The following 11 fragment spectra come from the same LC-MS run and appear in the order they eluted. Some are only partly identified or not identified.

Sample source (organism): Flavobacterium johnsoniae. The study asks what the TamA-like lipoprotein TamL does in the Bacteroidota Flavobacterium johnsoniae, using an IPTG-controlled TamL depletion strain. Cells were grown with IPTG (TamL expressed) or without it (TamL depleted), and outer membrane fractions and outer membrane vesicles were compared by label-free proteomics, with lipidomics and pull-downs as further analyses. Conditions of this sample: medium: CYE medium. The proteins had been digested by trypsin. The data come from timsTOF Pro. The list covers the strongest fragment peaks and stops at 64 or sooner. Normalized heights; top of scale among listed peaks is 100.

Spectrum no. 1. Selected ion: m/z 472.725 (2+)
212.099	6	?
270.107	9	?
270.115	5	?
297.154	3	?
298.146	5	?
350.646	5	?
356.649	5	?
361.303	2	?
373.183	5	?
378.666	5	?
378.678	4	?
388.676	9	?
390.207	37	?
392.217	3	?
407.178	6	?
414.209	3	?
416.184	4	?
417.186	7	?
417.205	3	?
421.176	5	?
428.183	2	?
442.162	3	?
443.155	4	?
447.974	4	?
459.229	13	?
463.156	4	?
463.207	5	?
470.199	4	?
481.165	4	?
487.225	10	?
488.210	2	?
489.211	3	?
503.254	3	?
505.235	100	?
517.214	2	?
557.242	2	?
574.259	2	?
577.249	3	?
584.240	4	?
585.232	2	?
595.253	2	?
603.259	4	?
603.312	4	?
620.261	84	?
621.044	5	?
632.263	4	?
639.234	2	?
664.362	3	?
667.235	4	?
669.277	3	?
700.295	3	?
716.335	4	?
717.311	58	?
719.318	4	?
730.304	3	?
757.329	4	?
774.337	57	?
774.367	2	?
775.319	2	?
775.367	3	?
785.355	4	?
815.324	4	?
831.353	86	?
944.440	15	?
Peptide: no peptide assigned
Observed mass: 943.435 Da

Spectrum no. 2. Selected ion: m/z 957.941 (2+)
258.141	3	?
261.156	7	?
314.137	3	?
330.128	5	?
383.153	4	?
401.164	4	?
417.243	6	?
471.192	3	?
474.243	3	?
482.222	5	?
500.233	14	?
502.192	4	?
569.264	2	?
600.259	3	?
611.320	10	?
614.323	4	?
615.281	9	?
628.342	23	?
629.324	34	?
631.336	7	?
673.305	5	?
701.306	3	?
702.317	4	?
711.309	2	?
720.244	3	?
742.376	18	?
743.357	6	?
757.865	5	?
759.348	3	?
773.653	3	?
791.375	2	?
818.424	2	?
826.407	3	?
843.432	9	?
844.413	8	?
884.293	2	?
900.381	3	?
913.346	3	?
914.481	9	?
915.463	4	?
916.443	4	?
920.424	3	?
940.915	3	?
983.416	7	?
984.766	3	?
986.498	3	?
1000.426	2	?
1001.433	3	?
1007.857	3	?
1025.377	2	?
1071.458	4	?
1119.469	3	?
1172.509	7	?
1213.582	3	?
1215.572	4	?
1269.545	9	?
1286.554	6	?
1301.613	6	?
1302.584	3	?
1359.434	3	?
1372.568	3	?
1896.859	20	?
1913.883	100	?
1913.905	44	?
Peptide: none found
Observed mass: 1913.867 Da
Part of the spectrum fits: DGLDVNSNNAATNPNGVNK (2+), giving y2 261.16; b4 401.16; y4 417.24; b5 500.23; y6 628.34; b7 701.31; y8 843.43; b10 1000.43; b13 1286.55

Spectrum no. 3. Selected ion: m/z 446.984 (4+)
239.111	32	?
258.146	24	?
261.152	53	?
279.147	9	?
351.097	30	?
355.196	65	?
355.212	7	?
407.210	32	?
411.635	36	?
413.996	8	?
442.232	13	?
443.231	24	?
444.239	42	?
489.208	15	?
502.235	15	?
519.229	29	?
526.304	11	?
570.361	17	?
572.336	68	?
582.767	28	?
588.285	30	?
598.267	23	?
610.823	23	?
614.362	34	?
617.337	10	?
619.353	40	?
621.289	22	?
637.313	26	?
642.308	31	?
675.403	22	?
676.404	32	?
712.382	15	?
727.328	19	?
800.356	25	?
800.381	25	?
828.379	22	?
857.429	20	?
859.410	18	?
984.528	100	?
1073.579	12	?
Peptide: unidentified
Observed mass: 1783.907 Da

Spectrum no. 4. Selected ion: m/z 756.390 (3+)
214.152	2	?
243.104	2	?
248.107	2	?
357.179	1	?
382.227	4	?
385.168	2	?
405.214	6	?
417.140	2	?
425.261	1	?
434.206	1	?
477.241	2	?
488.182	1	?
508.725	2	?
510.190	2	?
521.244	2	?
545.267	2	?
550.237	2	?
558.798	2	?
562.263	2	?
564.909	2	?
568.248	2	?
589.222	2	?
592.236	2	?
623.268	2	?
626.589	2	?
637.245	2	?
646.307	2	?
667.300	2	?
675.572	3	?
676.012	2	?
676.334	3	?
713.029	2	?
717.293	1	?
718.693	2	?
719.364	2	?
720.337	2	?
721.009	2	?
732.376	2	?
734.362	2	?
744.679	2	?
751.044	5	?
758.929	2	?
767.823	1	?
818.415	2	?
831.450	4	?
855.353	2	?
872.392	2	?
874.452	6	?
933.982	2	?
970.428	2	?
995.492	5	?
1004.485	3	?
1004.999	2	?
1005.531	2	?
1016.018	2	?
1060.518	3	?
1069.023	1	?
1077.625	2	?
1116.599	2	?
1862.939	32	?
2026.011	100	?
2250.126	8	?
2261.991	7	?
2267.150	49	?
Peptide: no confident match
Observed mass: 2266.148 Da

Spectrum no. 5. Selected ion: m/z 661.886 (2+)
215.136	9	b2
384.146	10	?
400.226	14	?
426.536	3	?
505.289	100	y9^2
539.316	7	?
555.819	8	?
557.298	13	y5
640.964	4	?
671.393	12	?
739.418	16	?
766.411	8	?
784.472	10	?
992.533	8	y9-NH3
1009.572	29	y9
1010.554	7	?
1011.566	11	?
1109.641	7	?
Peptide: TIVPEIINQAPK 70%
Observed mass: 1321.757 Da

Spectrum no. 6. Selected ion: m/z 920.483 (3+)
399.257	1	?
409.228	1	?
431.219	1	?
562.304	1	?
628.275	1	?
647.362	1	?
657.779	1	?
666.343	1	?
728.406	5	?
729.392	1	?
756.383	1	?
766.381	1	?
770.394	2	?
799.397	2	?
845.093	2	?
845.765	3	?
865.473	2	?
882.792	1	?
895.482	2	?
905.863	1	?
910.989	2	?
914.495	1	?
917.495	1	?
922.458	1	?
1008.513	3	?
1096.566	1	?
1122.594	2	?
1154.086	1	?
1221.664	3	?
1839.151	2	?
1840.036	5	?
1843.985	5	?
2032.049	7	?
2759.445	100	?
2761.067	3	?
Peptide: no reliable match
Observed mass: 2758.427 Da

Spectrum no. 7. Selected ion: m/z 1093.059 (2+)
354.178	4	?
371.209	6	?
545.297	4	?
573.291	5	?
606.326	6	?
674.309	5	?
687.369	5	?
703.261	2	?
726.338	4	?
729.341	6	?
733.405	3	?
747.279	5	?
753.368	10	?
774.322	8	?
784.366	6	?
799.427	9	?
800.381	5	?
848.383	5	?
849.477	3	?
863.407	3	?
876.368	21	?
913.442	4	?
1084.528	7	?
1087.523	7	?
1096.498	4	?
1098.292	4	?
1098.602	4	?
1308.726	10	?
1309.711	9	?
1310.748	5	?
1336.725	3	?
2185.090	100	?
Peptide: no confident match
Observed mass: 2184.103 Da

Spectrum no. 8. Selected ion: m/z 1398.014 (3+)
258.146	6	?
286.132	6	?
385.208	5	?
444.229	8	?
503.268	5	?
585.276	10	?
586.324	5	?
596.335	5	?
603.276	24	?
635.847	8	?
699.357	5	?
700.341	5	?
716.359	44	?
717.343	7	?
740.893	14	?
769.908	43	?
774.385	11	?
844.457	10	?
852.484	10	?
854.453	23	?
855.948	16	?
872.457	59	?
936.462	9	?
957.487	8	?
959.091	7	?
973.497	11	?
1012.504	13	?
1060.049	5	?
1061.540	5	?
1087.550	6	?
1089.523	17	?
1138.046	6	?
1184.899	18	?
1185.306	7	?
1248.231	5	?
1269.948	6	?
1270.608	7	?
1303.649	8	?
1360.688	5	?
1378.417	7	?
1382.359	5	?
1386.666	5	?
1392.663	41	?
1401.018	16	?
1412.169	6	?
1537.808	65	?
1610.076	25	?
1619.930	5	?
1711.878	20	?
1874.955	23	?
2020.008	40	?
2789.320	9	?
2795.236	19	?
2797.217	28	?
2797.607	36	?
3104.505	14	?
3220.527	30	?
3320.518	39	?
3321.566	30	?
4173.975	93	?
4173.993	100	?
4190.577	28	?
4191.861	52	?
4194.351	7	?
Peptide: not identified
Observed mass: 4191.020 Da

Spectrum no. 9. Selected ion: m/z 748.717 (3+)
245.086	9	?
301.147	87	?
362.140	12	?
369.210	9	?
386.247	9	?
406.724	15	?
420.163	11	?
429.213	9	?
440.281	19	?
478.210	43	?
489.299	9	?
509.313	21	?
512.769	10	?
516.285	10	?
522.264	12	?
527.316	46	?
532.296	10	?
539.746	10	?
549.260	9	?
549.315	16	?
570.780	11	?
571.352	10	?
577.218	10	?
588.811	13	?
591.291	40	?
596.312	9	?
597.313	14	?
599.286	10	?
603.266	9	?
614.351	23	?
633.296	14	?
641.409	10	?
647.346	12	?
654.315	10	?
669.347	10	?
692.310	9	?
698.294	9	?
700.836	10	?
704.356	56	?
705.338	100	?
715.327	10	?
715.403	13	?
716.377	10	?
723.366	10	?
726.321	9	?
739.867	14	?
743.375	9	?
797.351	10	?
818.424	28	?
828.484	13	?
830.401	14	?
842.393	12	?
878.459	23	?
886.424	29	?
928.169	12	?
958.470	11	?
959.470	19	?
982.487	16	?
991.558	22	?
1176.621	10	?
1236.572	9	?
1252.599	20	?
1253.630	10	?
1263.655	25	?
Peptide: no peptide assigned
Observed mass: 2243.129 Da

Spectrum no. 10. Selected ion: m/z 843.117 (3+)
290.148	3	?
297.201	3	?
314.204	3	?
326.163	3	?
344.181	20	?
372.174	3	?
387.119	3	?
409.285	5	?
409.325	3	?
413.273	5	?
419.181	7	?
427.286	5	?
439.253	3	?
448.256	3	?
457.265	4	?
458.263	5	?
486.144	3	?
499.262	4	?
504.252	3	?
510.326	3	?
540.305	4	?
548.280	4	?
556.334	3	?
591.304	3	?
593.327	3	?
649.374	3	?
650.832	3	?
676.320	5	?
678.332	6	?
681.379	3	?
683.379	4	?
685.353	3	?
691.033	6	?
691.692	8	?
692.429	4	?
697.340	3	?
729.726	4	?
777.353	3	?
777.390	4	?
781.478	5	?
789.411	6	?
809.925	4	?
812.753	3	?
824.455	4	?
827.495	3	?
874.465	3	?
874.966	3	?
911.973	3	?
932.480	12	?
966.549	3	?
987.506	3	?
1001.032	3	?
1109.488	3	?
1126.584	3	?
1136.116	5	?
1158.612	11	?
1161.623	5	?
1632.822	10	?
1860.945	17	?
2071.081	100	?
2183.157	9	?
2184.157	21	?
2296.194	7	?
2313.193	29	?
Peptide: none found
Observed mass: 2526.329 Da

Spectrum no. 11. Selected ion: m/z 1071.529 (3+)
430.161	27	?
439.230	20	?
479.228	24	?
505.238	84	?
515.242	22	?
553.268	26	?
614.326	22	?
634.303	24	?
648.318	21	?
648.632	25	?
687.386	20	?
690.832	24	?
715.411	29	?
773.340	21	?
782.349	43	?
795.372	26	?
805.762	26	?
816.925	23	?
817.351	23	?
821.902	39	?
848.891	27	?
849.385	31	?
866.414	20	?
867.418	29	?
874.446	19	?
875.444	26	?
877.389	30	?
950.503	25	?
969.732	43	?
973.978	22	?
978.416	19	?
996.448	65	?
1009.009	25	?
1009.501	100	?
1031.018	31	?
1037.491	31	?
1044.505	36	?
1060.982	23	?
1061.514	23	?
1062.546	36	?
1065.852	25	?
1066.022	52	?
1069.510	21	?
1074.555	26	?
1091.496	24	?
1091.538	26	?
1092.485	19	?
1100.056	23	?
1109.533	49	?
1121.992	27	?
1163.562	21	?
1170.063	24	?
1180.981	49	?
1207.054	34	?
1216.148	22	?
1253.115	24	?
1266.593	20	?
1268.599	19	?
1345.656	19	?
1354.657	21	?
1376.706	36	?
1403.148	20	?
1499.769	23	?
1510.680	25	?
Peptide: no confident match
Observed mass: 3211.565 Da
Part of the spectrum fits: NNYLQGLASLTDLLDAENASLEAQNNYTR (3+), giving y3 439.23; b4 505.24; y6 795.37; y7 866.41; b8 874.45; b10 1074.56